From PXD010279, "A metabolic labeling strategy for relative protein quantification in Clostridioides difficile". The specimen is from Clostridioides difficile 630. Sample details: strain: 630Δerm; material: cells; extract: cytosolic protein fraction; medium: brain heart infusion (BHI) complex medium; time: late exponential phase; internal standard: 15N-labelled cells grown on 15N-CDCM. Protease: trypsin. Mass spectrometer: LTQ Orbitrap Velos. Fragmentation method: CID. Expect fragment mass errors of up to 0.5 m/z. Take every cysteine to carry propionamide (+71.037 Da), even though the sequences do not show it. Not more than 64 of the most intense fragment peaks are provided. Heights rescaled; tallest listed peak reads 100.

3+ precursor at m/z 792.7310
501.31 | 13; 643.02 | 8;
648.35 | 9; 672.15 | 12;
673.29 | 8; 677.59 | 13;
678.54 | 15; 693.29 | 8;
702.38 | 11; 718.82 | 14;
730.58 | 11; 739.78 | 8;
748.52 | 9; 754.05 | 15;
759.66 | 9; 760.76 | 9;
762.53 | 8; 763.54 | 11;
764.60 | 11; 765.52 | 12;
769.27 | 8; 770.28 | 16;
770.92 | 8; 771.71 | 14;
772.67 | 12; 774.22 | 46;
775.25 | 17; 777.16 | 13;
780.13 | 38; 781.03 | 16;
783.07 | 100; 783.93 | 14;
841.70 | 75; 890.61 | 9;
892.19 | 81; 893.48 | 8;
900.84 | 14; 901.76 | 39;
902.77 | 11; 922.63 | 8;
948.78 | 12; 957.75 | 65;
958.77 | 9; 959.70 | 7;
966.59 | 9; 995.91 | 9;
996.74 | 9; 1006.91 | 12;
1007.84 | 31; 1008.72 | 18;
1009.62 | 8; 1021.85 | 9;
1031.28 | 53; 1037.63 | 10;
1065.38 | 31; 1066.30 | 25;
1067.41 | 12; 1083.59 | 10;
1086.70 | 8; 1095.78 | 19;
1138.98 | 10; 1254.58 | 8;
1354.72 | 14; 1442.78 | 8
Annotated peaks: 841.70 = y(15)(2+); 892.19 = y(16)(2+); 957.75 = y(17)(2+); 1031.28 = y(18)(2+); 1095.78 = y(19)(2+); 1138.98 = y(20)(2+); 780.13 = b(14)(2+); 901.76 = b(16)(2+); 774.22 = b(7)-H2O; 775.25 = b(7)-H2O+i
Sequence: VSEFMTPM(ox)SSIVYANKDVTLK, 0.90
Calculated monoisotopic mass: 2375.1753 Da | Cleavages seen: 8 of 20 | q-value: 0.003 | Organism: Clostridioides difficile | Observed mass: 2375.171 Da